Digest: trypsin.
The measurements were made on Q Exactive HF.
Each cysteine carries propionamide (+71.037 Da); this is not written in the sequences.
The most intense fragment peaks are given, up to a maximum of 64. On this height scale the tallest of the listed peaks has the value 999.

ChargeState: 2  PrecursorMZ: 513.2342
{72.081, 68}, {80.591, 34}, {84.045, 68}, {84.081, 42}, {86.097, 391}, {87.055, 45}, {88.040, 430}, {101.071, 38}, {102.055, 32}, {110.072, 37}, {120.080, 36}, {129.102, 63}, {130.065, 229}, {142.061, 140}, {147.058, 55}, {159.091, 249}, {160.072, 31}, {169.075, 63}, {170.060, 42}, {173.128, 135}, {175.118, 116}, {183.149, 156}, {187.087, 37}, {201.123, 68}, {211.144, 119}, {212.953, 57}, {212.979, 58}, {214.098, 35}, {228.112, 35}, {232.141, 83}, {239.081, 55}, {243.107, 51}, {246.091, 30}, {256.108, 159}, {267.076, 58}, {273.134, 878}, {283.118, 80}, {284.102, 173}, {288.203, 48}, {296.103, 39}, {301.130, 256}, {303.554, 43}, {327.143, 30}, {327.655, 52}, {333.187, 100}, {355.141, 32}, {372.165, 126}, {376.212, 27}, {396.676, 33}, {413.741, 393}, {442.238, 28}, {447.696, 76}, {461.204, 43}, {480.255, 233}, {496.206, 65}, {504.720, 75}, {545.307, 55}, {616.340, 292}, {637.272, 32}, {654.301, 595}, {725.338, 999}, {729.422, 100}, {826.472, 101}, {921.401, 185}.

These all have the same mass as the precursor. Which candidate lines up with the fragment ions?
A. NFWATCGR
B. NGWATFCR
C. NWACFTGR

C, which is NWACFTGR. Looking at matched b and y ions, we get 2 for A, 1 for B and 9 for C.

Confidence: confident
Peak labels:
ion	m/z
y1 +R	175.118
y2 +G	232.141
y3 +T	333.187
y4 +F	480.255
y5 +C	654.301
y5 2+	327.655
y6 +A	725.338
b2 +NW	301.130
b3 +A	372.165
y5-NH3	637.272
y7-NH3 2+	447.696
b2-H2O	283.118
b2-NH3	284.102
b3-NH3	355.141
a1	87.055
a2	273.134
parent-NH3 2+	504.720
internal AC	246.091
immonium F	120.080
immonium W	159.091
Likely also present: LSPLAQELR [z=2] - b2 201.123, y2 288.203, y4 545.307, y5 616.340, y6 729.422, y7 826.472